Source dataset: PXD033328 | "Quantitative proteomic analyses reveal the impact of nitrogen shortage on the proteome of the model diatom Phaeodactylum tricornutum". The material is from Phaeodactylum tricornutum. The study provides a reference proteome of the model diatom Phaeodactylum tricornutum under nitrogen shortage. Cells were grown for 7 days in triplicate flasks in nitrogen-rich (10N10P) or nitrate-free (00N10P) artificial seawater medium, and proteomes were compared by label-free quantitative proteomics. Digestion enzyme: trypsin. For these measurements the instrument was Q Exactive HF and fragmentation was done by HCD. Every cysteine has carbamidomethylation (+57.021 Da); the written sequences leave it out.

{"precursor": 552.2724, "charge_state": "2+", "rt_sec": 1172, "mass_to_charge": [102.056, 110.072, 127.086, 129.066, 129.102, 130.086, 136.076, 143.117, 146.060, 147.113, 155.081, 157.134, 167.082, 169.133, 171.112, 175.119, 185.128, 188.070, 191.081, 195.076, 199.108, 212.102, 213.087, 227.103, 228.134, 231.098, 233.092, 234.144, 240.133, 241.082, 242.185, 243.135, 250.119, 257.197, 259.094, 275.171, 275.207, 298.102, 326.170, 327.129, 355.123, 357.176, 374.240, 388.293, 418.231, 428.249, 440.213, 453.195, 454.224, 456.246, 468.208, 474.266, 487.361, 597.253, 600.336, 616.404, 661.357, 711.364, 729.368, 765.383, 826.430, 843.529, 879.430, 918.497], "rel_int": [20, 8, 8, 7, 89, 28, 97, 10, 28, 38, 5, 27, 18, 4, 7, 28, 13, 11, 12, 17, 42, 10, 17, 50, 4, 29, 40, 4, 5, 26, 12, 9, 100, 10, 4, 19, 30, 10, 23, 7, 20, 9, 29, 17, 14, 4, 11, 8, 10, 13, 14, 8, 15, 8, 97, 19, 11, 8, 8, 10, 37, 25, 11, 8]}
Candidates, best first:
1) NYPEPEVGAK: 99%
Chemical formula: C49H74N12O17; Calculated monoisotopic mass: 1102.5295 Da; Error: +0.7 ppm; Bonds covered: 5 of 9; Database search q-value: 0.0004; From protein: Uncharacterized protein (PHATRDRAFT_37959, B7G4J1); Observed mass: 1102.530 Da; Stretches of unproven order: N1-Y2, P3-E4, P5-E6, G8-A9
Explained peaks: y1 +K at 147.11 | y3 +GA at 275.17 | y4 +V at 374.24 | y6 +PE at 600.34 | y8 +PE at 826.43 | y1-H2O at 129.10 | y1-NH3 at 130.09 | y7-H2O at 711.36 | a2 at 250.12 | int VGA at 228.13 | int PEV at 326.17 | int EVGA at 357.18 | int PEPE at 453.20 | immonium E at 102.06 | immonium Y at 136.08